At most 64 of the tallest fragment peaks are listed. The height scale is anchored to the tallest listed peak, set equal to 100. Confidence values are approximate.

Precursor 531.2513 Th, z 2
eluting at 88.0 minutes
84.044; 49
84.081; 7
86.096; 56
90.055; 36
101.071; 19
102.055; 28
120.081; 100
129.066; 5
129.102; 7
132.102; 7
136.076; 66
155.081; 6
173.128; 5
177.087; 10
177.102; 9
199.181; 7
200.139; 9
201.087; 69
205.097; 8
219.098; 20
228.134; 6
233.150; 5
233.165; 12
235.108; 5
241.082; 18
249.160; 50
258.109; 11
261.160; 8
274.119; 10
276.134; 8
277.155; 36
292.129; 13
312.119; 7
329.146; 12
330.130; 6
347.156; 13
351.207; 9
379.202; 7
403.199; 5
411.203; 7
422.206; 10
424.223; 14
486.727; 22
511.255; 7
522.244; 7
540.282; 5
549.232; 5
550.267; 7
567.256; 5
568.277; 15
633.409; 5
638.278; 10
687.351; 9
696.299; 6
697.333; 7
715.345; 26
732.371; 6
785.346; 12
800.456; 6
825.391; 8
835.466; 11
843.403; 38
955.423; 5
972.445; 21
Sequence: YLFSGFQEA
Conf.: almost certain, 99%
Modified residues: none
Precursor mass error: +1.4 ppm
Intensity explained: 81%
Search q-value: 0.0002
From protein: LIM domain-containing protein ajuba (AJUBA, Q96IF1)
Stretches of unproven order: Y1-L2
Peaks accounted for:
120.081 immonium F
201.087 y2-H2O
136.076 immonium Y
86.096 immonium L/I
249.160 a2
84.044 immonium E-H2O
843.403 b7
90.055 y1
277.155 b2
102.055 immonium E
715.345 b6
972.445 b8
219.098 y2
101.071 immonium Q
568.277 b5
424.223 b3
347.156 y3
292.129 internal-FSG
233.165 internal-LF-CO
785.346 y7
329.146 y3-H2O
258.109 internal-QE
274.119 internal-FSG-H2O
638.278 y6
177.102 internal-GF-CO
687.351 a6
261.160 internal-LF
276.134 internal-FQ
205.097 internal-GF
825.391 b7-H2O
550.267 b5-H2O
511.255 b4
697.333 b6-H2O
522.244 prec-H2O^2
330.130 y3-NH3
955.423 b8-NH3
540.282 a5
235.108 internal-FS

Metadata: Species: Homo sapiens. Conditions of this sample: run type: fraction series; strain: SK-N-MC expressing HLA-A*02:01; material: cells; health: Ewing sarcoma; treatment: interferon gamma; dose: 100 IU/mL; time: 24 h; extract: HLA class I peptides (bb7.2 immunoprecipitation); fraction: 6. There was no protease digestion in this experiment. The instrument was Orbitrap Fusion, and the fragmentation method was HCD.